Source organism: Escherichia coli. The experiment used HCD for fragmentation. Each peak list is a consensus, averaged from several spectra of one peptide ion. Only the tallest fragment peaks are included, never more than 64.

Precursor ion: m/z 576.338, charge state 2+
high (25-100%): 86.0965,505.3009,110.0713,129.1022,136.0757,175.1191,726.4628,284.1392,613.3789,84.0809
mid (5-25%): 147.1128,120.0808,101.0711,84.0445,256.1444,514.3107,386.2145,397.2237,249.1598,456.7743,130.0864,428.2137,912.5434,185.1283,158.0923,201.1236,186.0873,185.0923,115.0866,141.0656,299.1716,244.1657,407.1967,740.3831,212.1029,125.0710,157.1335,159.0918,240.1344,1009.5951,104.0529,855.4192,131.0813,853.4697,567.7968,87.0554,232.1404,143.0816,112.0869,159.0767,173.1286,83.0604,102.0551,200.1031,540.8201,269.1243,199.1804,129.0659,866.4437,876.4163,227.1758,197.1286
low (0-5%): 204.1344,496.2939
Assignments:
175.12  y_1 +R
386.21  y_3 +PN
514.31  y_4 +K
613.38  y_5 +V
726.46  y_6 +L
912.54  y_7 +W
456.77  y_7²⁺
1009.60  y_8 +P
505.30  y_8²⁺
540.82  y_9²⁺ +A
143.08  b_2 +AA
240.13  b_3 +P
158.09  y_1-NH3
496.29  y_4-H2O
125.07  b_2-H2O
115.09  a_2
212.10  internal PN
256.14  internal PW-CO
284.14  internal PW
397.22  internal PWL
84.08  imm. K-NH3
86.10  imm. L/I
87.06  imm. N
112.09  imm. R-NH3
159.09  imm. W
Sequence: AAPWLVKPNR
Certainty: 0.99
PTMs: none
Elemental formula: C54H86N16O12
Intensity explained: 53%
Source protein: 1-phosphofructokinase (fruK, P0AEW9)
Protein's organism: Escherichia coli
Order not fixed by the main ion series: P8-N9